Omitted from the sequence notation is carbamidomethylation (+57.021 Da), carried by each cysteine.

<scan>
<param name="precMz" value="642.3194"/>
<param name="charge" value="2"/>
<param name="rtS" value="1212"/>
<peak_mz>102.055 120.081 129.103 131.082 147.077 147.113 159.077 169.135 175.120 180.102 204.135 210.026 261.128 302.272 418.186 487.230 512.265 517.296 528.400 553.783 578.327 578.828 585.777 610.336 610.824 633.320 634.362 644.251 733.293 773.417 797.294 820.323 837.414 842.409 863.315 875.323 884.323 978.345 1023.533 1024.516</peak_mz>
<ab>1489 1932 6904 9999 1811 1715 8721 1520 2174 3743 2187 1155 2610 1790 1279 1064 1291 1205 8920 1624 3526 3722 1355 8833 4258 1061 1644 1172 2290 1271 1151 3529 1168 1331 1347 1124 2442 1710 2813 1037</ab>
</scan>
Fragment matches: 102.055 -> E immonium | 129.103 -> y1-H2O | 147.113 -> y1 | 204.135 -> y2 | 261.128 -> b2 | 512.265 -> y10 2+ | 553.783 -> y11-CH4SO 2+ | 585.777 -> y11 2+ | 633.320 -> prec-H2O 2+ | 773.417 -> y8-CH4SO | 837.414 -> y8 | 1023.533 -> y10
Assignment: LM[Oxidation]SVM[Oxidation]KEASAGK
Confidence: good
PTMs: oxidation on M2 and oxidation on M5
Formula: C52H94N14O19S2
Monoisotopic mass: 1282.6261 Da
Share of listed intensity explained: 23%
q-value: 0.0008
Neutral mass: 1282.624 Da

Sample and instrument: Digestion protease: trypsin. Instrument and fragmentation method: Q Exactive HF-X, HCD.